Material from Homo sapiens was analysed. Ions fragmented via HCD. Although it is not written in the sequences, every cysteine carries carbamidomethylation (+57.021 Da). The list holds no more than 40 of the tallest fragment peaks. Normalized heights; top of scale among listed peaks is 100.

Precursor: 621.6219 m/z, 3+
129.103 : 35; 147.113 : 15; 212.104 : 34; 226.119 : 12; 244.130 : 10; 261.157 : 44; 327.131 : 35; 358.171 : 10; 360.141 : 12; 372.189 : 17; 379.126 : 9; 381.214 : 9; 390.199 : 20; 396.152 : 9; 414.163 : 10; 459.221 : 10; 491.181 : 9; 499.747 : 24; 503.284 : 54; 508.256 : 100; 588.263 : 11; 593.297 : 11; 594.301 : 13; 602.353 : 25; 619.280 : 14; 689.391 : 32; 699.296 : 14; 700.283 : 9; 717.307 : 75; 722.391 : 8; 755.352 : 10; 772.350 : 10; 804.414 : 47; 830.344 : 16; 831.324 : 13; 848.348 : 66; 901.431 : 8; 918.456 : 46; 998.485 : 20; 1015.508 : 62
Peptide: NDKTEEMPNDSVLENK
Estimated confidence: firm
Modifications: none
Calculated monoisotopic mass: 1861.8364 Da
Mass error: +4.0 ppm
Matched intensity: 89%
Bond coverage: 13 of 15
Protein match: Nuclear autoantigenic sperm protein (NASP, P49321)
Taxon: Homo sapiens
Residues whose order the peaks leave open: N1-K3
Fragment matches:
ion	m/z
y(1) +K	147.113
y(2) +N	261.157
y(3) +E	390.199
y(4) +L	503.284
y(5) +V	602.353
y(6) +S	689.391
y(7) +D	804.414
y(8) +N	918.456
y(9) +P	1015.508
y(9)++	508.256
b(3) +NDK	358.171
b(4) +T	459.221
b(5) +E	588.263
b(6) +E	717.307
b(7) +M	848.348
y(1)-H2O	129.103
y(2)-NH3	244.130
y(3)-H2O	372.189
y(8)-NH3	901.431
y(9)-NH3	998.485
y(9)-NH3++	499.747
b(6)-H2O	699.296
b(6)-NH3	700.283
b(7)-H2O	830.344
b(7)-NH3	831.324
int(PN)	212.104
int(PND)	327.131
int(TEE)	360.141
int(PNDS)	414.163
int(TEEM)	491.181